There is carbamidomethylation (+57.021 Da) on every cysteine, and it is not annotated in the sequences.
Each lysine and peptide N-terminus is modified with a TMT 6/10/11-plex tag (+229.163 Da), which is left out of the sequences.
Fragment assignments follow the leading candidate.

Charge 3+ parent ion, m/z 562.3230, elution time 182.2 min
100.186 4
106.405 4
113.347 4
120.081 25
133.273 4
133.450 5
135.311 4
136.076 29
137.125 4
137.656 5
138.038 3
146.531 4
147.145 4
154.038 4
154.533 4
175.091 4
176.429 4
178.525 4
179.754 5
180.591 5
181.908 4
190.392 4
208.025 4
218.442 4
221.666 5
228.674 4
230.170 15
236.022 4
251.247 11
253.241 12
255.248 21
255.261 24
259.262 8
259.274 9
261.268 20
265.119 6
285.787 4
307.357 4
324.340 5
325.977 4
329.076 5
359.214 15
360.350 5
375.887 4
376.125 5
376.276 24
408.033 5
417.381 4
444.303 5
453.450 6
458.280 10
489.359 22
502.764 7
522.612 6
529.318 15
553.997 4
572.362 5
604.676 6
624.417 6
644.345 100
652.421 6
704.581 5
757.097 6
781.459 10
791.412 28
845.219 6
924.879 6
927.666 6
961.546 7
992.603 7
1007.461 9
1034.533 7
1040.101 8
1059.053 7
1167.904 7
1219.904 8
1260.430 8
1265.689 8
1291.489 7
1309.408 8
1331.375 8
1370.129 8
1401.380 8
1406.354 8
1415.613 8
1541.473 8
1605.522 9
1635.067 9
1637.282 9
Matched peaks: {"F immonium": 120.081, "Y immonium": 136.076, "tag ion": 230.170, "b_1": 359.214, "y_1": 376.276, "b_2": 458.280, "y_2": 489.359, "b_3": 529.318, "b_4": 644.345, "y_3": 652.421, "y_4": 781.459, "b_5": 791.412}
ID: EVADFLEYLK [near certain]
Modified residues: only the fixed ones
Calculated monoisotopic mass: 1683.9489 Da
Error: -1.0 ppm
Backbone bonds with an ion: 9 of 9
Neutral mass: 1683.947 Da
Order not shown by the fragments: none

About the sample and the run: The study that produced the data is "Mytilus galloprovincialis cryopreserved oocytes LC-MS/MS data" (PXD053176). Sample species: Mytilus galloprovincialis. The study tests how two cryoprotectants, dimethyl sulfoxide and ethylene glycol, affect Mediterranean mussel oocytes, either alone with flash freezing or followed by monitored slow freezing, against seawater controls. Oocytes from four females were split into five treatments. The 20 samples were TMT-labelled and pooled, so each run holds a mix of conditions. Sample details: material: oocytes; multiplexed conditions: seawater control, DMSO 1.5 M, ethylene glycol 1.5 M, each cryoprotectant with flash freezing or monitored slow freezing; fraction: 5. Digestion of the proteins employed trypsin. For these measurements the instrument was LTQ Orbitrap Elite.